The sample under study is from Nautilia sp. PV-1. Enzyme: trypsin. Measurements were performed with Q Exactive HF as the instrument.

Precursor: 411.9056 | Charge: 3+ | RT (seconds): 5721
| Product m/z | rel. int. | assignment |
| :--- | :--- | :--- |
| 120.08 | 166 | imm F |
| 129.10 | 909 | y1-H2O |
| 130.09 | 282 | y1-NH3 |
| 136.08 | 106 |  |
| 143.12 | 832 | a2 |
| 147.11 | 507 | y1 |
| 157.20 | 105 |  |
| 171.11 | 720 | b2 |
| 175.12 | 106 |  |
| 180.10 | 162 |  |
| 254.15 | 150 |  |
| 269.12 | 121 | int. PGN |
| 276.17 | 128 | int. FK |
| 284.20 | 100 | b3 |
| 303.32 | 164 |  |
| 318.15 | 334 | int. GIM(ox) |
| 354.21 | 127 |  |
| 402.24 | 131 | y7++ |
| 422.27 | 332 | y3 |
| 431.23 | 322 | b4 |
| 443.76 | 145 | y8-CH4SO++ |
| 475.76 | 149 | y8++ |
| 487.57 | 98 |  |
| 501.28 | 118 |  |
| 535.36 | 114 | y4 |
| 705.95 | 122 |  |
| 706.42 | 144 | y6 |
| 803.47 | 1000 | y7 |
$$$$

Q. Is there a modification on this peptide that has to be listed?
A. Yes, this peptide carries oxidation on M4.

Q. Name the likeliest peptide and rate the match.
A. IGIM(ox)PGNIFKK
Estimated probability: 99%

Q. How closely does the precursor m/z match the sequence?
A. Calculated m/z: 411.9056; error: -0.1 ppm.

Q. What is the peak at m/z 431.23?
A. m/z 431.23 is due to b4, that is, the first 4 residues (IGIM), charge 1+.

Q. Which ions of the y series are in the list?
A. y1, y3, y4, y6, y7 and y8.